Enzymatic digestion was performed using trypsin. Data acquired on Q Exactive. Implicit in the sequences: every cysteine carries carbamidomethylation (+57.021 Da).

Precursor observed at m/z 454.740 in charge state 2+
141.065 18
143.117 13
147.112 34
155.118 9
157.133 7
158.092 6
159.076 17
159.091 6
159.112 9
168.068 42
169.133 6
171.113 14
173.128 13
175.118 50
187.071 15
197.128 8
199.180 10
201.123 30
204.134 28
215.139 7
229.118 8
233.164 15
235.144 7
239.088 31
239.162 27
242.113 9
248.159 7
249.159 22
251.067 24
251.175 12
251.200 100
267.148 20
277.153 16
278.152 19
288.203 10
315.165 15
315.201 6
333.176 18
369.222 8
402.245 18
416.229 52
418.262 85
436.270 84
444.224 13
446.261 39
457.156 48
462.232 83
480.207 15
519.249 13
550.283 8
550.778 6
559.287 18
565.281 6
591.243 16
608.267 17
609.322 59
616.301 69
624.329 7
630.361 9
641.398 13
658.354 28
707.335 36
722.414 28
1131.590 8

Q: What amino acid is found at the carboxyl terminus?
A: K, that is, lysine.

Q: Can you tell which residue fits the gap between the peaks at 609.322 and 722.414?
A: The gap comes to 113.092. The residue that fits is leucine or isoleucine (L/I), residue mass 113.084.

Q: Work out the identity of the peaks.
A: 147.112: y1 | 204.134: y2 | 333.176: y3 | 446.261: y4 | 609.322: y5 | 722.414: y6 | 187.071: b2 | 315.165: y3-H2O | 159.076: a2

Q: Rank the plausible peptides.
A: ADLYLEGK, 0.99

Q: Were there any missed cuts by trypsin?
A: None present.

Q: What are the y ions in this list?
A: y1, y2, y3, y4, y5 and y6.

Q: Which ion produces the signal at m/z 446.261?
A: It is y4 at m/z 446.261: the last 4 residues (LEGK), charge 1+.

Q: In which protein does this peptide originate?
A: Isoleucine--tRNA ligase, mitochondrial (IARS2, Q9NSE4), residues 618 to 625.